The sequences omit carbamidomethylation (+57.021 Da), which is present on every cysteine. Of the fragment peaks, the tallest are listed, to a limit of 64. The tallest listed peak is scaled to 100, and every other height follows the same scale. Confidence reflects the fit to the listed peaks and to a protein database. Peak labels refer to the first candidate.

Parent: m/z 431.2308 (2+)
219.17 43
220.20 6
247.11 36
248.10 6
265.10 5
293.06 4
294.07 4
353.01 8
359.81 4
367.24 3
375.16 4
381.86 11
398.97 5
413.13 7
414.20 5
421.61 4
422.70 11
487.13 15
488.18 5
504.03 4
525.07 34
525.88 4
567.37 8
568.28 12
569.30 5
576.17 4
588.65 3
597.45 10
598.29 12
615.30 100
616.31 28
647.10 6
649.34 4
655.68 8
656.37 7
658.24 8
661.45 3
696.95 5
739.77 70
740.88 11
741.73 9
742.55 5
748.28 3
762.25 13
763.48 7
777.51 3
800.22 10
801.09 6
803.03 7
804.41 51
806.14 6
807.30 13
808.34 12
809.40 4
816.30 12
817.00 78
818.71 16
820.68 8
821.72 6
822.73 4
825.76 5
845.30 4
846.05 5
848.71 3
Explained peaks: {"615.30": "y_5+", "219.17": "a_2+", "247.11": "b_2+", "616.31": "y_5+ iso1", "487.13": "y_4+", "762.25": "y_6+", "598.29": "y_5-NH3+", "381.86": "y_6++", "488.18": "y_4+ iso1", "375.16": "b_3+"}
Call: VFQNYGK(+6.02) - 85%
Chemical formula: C34[13C]6H58N10O11 | Error: -2.0 ppm | Intensity explained: 33% | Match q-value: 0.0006 | Organism: Mus musculus | Order not fixed by the main ion series: N4-K7

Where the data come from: organism=Mus musculus. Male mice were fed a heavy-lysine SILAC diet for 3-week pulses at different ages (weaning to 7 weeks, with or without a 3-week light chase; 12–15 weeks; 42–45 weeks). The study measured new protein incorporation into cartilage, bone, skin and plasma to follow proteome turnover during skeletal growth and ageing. Experimental condition: treatment: pulsed SILAC heavy lysine diet. Cleavage enzyme: trypsin. Fragment ions were generated by CID. Fragment tolerance: 0.5 m/z.